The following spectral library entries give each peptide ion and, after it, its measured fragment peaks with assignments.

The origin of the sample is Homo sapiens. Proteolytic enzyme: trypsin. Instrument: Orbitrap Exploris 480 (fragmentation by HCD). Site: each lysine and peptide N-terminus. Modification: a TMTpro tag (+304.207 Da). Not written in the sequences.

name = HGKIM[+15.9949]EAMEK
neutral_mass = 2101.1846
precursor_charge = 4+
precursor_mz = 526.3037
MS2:
110.07 [100] (imm H), 120.08 [12], 136.08 [13], 175.12 [28], 207.64 [26]
221.64 [36] (b1^2), 230.17 [18], 233.18 [7], 250.15 [21] (b2^2), 301.87 [30]
305.21 [42] (intact tag), 311.20 [35] (b3^3), 323.23 [15], 339.57 [23], 348.73 [8]
348.90 [21] (b4^3), 376.58 [13], 388.29 [30], 397.91 [24] (b5^3), 414.28 [7] (a1)
440.92 [14] (b6^3), 442.27 [12] (b1), 451.32 [38] (y1), 452.30 [12], 466.30 [44] (b3^2)
490.33 [7] (int GK), 508.85 [9], 516.32 [8], 522.84 [17] (b4^2), 553.32 [7]
562.35 [10] (y2-H2O), 580.36 [34] (y2), 684.36 [7], 711.40 [23] (y3), 782.44 [9] (y4)
891.43 [10], 892.43 [12], 895.44 [10], 896.44 [10], 897.44 [12]
Certainty: 99%